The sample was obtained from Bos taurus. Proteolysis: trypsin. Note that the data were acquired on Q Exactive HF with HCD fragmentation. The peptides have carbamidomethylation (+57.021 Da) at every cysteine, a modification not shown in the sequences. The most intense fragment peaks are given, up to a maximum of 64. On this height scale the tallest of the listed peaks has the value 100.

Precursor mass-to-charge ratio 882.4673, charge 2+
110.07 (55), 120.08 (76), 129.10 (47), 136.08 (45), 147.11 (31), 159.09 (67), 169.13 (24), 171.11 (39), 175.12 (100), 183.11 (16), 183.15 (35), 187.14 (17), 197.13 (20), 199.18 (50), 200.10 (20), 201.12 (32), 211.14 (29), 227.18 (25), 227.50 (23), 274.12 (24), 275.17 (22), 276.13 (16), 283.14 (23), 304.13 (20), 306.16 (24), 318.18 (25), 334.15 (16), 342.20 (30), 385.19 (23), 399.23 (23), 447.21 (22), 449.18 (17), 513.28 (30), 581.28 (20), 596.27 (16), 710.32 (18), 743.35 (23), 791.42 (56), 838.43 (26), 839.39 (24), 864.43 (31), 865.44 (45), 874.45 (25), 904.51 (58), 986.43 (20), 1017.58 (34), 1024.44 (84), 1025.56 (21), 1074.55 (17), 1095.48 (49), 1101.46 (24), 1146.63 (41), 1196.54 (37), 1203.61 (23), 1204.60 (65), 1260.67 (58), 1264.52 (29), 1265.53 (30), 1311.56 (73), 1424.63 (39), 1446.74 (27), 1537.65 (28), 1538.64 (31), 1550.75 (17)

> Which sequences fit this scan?
VAFWNELLSQEATKK, 99%

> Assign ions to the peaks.
120.08 (imm F), 129.10 (y1-H2O), 147.11 (y1), 159.09 (imm W), 171.11 (b2), 318.18 (b3), 791.42 (y7), 904.51 (y8), 1017.58 (y9), 1146.63 (y10), 1260.67 (y11), 1446.74 (y12)
Likely co-fragmented peptide: LDILDTAGQEEFGAMR (2+, m/z 883.42): 175.12 (y1), 306.16 (y2), 342.20 (b3), 581.28 (y5), 710.32 (y6), 1024.44 (y9), 1095.48 (y10), 1311.56 (y12), 1424.63 (y13)